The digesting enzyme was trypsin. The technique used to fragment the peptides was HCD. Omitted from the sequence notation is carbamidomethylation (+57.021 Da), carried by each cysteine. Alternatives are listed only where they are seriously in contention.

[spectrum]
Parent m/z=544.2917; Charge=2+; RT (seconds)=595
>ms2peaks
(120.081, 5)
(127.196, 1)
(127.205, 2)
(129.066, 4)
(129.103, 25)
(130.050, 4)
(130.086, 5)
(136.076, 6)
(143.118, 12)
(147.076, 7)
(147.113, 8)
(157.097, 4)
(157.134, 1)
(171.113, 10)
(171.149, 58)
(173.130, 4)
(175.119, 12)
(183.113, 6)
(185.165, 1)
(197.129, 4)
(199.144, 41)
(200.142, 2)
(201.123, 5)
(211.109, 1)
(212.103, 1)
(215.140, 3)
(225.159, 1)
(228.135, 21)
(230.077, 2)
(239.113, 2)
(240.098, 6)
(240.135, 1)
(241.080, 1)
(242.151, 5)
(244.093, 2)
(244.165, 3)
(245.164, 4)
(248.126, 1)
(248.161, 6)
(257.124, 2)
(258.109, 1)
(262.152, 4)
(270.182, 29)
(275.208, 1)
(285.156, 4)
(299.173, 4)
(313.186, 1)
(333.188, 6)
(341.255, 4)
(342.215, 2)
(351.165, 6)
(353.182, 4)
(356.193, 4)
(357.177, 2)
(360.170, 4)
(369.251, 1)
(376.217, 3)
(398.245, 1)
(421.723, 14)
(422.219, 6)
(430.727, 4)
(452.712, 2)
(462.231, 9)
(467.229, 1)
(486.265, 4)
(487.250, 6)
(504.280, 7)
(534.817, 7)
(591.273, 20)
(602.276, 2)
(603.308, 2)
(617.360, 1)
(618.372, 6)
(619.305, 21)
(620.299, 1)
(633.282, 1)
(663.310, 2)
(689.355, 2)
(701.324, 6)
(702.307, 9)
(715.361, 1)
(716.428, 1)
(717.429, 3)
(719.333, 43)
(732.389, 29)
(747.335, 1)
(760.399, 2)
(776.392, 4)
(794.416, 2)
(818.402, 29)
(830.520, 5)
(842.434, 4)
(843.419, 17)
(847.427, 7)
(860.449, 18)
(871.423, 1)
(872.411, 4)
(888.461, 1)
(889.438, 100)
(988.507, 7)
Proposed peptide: VVAVQEEASR
Match probability: 99%
PTMs: none; Formula: C45H78N14O17; Calculated mass: 1086.5669 Da; Intensity explained: 57%; Cleavages seen: 9 of 9; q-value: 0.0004; Protein's organism: Stylophora pistillata; Precursor neutral mass: 1086.569 Da; Termini: one end was not made by the enzyme; Order taken from the database: none
Peak assignments: internal-VA-CO 143.118 | internal-VA 171.113 | a2 171.149 | y1 175.119 | b2 199.144 | internal-VQ 228.135 | internal-QE-H2O 240.098 | internal-QE 258.109 | y2 262.152 | b3 270.182 | internal-AVQ 299.173 | y3 333.188 | a4 341.255 | y6-H2O++ 351.165 | internal-VQE 357.177 | y6++ 360.170 | b4 369.251 | y4 462.231 | y5 591.273 | y6-H2O 701.324 | y6-NH3 702.307 | y6 719.333 | y7 818.402 | y8-H2O 871.423 | y8-NH3 872.411 | y8 889.438 | y9 988.507